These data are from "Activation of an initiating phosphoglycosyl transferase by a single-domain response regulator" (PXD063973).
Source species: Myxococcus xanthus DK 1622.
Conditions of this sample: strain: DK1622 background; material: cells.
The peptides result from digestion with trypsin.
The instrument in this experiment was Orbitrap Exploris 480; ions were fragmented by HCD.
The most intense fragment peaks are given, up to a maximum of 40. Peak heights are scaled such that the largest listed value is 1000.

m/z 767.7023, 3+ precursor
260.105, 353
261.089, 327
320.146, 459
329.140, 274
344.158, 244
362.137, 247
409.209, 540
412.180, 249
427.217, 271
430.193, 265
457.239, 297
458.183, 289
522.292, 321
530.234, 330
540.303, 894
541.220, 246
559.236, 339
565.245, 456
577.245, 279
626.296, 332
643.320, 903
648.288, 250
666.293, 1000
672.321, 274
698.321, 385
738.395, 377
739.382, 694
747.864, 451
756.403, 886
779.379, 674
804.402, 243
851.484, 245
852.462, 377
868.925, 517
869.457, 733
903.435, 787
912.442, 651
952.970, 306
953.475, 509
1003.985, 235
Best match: VEDGKEESVDVHAVLESVTQM
Confidence: 0.90
Modified residues: none
Formula: C96H157N25O38S
Calculated monoisotopic mass: 2300.0842 Da
Precursor mass error: +0.4 ppm
Share of listed intensity explained: 30%
Bonds covered: 5 of 20
Protein: histidine kinase (MXAN_0612, Q1DEP3)
Protein positions: 557-577
Measured neutral mass: 2300.085 Da
Peptide ends: one end was not made by the enzyme
Fragment assignments: 260.105: y2-H2O+, 261.089: y2-NH3+, 362.137: y3-NH3+, 430.193: int EDGK, 698.321: b13++, 747.864: b14++, 804.402: b15++, 868.925: b16++, 903.435: b17-H2O++, 912.442: b17++, 952.970: b18-H2O++, 953.475: b18-H2O++ M+1, 1003.985: b19-NH3++